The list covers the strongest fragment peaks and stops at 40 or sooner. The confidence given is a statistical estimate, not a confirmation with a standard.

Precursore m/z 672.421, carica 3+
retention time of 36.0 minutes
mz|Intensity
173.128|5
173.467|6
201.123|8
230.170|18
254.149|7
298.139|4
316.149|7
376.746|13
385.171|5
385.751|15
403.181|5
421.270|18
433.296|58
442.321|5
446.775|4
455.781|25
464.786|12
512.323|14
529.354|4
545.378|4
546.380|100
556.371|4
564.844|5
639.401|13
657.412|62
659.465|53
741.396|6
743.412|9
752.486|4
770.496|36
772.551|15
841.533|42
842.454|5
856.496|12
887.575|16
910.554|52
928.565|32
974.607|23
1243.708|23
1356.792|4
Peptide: unassigned

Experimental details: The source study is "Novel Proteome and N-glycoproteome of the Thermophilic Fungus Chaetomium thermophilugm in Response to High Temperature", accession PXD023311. The sample analysed here came from Thermochaetoides thermophila. Sample conditions: strain: CGMCC 3.17990; material: mycelium; medium: CCM medium; time: 3 days growth; temperature: 30, 50 and 55 °C mixed in one TMT set; fraction: 10. Digestion of the proteins employed trypsin. Acquisition: HCD on Q Exactive Plus.